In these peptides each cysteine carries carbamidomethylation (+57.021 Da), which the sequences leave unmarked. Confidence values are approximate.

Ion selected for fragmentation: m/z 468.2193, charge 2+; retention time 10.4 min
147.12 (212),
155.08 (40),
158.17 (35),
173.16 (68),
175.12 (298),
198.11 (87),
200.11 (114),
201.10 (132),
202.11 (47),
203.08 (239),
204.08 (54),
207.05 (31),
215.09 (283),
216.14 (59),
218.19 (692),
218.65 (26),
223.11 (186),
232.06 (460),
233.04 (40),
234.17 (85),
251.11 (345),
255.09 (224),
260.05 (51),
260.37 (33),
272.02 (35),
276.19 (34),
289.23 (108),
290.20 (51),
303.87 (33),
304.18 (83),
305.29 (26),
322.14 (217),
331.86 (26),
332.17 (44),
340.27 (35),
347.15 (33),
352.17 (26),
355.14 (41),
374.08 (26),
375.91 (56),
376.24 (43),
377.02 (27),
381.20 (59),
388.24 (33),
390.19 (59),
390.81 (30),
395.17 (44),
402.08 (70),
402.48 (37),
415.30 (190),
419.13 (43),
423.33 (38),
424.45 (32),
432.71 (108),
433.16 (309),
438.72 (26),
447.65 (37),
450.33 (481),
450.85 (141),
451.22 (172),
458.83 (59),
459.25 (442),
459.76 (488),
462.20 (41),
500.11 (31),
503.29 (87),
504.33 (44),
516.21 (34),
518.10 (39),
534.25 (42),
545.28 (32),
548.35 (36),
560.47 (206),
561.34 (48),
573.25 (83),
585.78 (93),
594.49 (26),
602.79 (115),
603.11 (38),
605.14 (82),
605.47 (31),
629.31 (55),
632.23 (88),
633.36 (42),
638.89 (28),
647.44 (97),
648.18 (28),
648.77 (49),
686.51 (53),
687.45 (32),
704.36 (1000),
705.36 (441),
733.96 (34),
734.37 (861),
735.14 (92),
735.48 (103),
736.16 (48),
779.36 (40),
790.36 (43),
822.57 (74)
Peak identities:
- 704.36: y7
- 232.06: b2
- 459.25: prec-H2O 2+
- 705.36: y7 M+1
- 433.16: b5
- 175.12: y1
- 432.71: y8 2+
- 289.23: y2 or b3
- 647.44: y6
- 503.29: y4
- 534.25: b6
- 516.21: b6-H2O
Peptide: ACGSGTLNR (0.99)
PTMs: only the fixed ones
Formula: C35H62N14O14S
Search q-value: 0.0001
Species: Prymnesium parvum
Residues the ladder does not order: S4-G5, L7-N8

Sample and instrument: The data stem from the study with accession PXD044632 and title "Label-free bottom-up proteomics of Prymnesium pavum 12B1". The biological material was derived from Prymnesium parvum. Sample conditions: strain: 12B1; material: lyophilized cell pellet; extract: tryptic peptides (urea/SDS lysate). Proteolysis: trypsin. Note that the data were acquired on Orbitrap Fusion with CID fragmentation. Fragment tolerance: 0.5 m/z.